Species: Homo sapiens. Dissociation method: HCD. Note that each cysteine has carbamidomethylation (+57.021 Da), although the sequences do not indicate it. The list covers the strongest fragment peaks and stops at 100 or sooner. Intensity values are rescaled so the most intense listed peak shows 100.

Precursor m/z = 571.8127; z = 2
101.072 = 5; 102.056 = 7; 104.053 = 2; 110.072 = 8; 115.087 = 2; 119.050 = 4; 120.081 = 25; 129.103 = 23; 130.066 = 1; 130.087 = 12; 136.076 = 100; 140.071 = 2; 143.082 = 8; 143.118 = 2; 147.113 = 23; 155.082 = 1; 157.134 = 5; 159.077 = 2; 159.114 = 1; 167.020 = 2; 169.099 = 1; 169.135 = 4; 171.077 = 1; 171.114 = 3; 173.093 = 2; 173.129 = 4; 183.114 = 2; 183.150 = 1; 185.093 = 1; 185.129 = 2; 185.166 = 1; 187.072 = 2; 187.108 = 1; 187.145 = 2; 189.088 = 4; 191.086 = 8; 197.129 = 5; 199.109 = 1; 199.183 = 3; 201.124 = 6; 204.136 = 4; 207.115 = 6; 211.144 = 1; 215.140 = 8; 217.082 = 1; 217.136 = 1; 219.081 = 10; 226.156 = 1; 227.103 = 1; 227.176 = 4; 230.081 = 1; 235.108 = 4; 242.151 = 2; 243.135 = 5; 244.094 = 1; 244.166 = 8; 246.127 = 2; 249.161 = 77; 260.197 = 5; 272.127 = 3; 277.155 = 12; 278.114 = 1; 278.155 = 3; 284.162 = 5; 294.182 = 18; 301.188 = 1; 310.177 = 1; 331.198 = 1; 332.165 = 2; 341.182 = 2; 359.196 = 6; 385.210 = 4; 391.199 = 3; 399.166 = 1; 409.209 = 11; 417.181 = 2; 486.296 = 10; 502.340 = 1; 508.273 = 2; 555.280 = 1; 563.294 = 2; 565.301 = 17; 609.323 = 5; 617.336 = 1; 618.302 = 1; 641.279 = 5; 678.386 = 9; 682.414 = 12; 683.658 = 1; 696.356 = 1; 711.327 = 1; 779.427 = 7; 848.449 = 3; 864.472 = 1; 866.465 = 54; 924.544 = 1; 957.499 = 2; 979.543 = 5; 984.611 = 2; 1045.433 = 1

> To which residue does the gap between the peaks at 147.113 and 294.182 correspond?
gap=147.069; residue=phenylalanine (F); residue mass=147.068

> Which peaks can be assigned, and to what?
mz,ion
120.081,immonium F
129.103,y1-H2O
130.087,y1-NH3
136.076,immonium Y
143.118,internal IG-CO
147.113,y1
171.077,internal ST-H2O
171.114,internal IG
173.129,internal IS-CO
183.114,internal IS-H2O
187.145,internal TI-CO
189.088,internal ST
197.129,internal TI-H2O
201.124,internal IS
215.140,internal TI
249.161,a2
272.127,internal GVD
277.155,b2
294.182,y2
359.196,internal STIG
385.210,internal IGVD
391.199,y3-H2O
409.209,y3
508.273,y4
563.294,precursor-NH3^2
565.301,y5
617.336,b6-H2O
678.386,y6
779.427,y7
848.449,y8-H2O
866.465,y8
979.543,y9

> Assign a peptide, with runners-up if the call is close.
YISTIGVDFK
Estimated probability: 99%

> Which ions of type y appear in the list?
y1, y2, y3, y4, y5, y6, y7, y8 and y9.

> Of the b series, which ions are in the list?
b2.

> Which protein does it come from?
Ras-related protein Rab-1A (RAB1A, P62820), residues 40 to 49; number of other genes with the same peptide: 2.